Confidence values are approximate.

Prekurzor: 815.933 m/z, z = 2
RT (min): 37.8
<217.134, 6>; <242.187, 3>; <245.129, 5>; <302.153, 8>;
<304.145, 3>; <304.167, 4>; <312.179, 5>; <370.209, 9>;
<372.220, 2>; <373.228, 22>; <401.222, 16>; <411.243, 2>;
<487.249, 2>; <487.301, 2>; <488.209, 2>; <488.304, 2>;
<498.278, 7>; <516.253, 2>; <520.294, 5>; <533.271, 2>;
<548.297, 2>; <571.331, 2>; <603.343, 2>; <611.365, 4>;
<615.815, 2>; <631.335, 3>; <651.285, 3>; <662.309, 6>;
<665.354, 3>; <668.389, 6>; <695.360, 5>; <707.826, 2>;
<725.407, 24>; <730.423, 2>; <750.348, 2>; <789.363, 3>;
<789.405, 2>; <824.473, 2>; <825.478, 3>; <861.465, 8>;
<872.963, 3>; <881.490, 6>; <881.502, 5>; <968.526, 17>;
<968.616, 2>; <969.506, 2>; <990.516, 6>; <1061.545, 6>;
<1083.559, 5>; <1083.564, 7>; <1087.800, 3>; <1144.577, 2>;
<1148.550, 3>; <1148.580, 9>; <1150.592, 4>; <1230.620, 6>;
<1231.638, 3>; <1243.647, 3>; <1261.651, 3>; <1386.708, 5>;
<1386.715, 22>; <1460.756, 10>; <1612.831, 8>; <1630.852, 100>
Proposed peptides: {"MIGVFDSGVGGLSVHR": 0.90}
Explained intensity: 43%
Cleavages seen: 13 of 15
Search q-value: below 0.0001
Protein: Glutamate racemase (murI, A0A0H3CCL4)
Position in protein: 1-16
Neutral mass: 1629.851 Da
Stretches of unproven order: M1-I2, H15-R16
Annotation:
217.13  a2
245.13  b2
302.15  b3
304.17  GVF internal
312.18  y2
373.23  a4
401.22  b4
411.24  y3
498.28  y4
520.29  a5
533.27  y11-H2O^2
548.30  b5
611.37  y5
615.82  y12^2
665.35  y13^2
668.39  y6
725.41  y7
750.35  b7
789.36  b8-H2O
824.47  y8
881.49  y9
968.53  y10
1083.56  y11
1230.62  y12
1386.72  y14

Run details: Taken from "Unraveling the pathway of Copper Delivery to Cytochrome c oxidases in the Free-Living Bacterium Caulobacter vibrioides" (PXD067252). Source species: Caulobacter vibrioides NA1000. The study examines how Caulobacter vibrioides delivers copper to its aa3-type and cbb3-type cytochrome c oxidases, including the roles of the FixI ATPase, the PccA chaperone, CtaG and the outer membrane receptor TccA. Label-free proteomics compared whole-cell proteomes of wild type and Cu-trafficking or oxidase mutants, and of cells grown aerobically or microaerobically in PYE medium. Sample conditions: strain: NA1000; material: whole cells. The proteins were cleaved with trypsin. Instrument: timsTOF Pro.